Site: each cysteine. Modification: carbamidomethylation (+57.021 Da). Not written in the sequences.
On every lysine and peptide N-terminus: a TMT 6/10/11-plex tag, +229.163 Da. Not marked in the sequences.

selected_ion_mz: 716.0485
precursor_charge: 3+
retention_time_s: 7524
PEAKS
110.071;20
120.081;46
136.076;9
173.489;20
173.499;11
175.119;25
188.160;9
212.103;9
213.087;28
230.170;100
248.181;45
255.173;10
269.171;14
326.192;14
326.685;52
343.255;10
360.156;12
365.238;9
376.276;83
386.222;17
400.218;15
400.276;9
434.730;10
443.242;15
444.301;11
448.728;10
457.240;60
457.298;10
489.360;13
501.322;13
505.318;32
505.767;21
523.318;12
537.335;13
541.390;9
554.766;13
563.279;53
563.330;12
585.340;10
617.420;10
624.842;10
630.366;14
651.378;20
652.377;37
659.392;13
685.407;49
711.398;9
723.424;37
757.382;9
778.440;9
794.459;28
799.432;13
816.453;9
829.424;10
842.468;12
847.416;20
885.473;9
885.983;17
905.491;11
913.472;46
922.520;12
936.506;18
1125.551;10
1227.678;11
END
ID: LGHDFNPDVQAAFQ[Deamidated]K
Confidence: secure
Chemical formula: C92[13C]8H150N22[15N]2O28 | Calculated mass: 2145.1260 Da | Precursor error: -1.1 ppm | Explained intensity: 57% | Backbone bonds with an ion: 13 of 14 | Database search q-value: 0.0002 | Order not fixed by the main ion series: A12-F13
Identified fragments: 376.276 [y1] | 505.318 [y2] | 723.424 [y4] | 794.459 [y5] | 922.520 [y6] | 343.255 [b1] | 400.276 [b2] | 537.335 [b3] | 269.171 [b3++] | 326.685 [b4++] | 799.432 [b5] | 400.218 [b5++] | 913.472 [b6] | 457.240 [b6++] | 505.767 [b7++] | 1125.551 [b8] | 563.279 [b8++] | 905.491 [y6-NH3] | 448.728 [b6-NH3++] | 554.766 [b8-NH3++] | 885.473 [a6] | 212.103 [internal NP] | 213.087 [internal PD] | 110.071 [immonium H] | 120.081 [immonium F] | 230.170 [whole tag]

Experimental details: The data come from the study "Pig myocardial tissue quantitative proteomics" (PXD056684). Taxon: Sus scrofa domesticus. Proteins were subjected to digestion with trypsin. The spectra come from Orbitrap Fusion, and fragmentation was by HCD.